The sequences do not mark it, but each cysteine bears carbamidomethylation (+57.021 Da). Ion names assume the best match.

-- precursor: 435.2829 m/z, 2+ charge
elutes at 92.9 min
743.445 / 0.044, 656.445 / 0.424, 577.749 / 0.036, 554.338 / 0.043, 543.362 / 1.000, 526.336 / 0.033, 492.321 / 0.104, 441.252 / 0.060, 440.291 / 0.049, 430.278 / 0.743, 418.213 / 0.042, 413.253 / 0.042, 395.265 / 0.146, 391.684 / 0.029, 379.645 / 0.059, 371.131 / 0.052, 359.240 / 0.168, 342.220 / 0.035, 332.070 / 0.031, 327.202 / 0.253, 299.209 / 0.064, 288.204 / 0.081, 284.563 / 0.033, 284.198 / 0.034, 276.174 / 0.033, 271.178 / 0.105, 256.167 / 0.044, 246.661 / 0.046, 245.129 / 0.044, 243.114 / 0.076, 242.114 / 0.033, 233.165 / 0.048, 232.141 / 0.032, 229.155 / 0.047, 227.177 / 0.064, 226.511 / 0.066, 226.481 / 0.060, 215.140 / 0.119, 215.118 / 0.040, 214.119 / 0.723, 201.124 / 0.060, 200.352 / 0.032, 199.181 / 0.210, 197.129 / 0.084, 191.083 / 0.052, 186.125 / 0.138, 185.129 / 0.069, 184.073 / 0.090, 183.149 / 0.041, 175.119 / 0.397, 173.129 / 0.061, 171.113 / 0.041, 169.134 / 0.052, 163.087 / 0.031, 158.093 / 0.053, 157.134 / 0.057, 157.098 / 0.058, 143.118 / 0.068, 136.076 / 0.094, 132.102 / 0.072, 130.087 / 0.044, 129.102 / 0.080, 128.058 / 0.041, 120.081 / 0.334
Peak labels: y1 = 175.119; y2 = 288.204; y3 = 359.240; y4 = 430.278; y5 = 543.362; y6 = 656.445; b2 = 214.119; b3 = 327.202; b4 = 440.291; y1-NH3 = 158.093; y2-NH3 = 271.178; y4-NH3 = 413.253; y5-NH3 = 526.336; a2 = 186.125; a3 = 299.209; LA-CO internal = 157.134; LA internal = 185.129; LL-CO internal = 199.181; LL internal = 227.177; LAA internal = 256.167
Interpretation: (carb)-GLLLAAIR [very likely, 85%]
PTMs: carbamylation on the N-terminus
Molecular formula: C39H72N12O10
Calculated mass: 868.5494 Da
Error: +2.1 ppm
Matched intensity: 63%
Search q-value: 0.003
Protein match: 3-methyl-2-oxobutanoate dehydrogenase (2-methylpropanoyl-transferring) (SEUCBS140593_003352, A0ABP0BE16)
Stretches of unproven order: G1-L2

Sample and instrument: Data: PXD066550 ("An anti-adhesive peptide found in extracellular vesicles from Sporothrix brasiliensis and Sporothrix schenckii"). Sample species: Sporothrix sp. EVs lyophilized, bead-lysed in 8 M urea, reduced (DTT), alkylated (iodoacetamide), trypsin-digested, stage-tip desalted; nanoLC C18 90-min gradient on Orbitrap Exploris 480, DDA with HCD. Peptides were produced with trypsin as the protease. Precursors were fragmented using HCD; instrument: Orbitrap Exploris 480.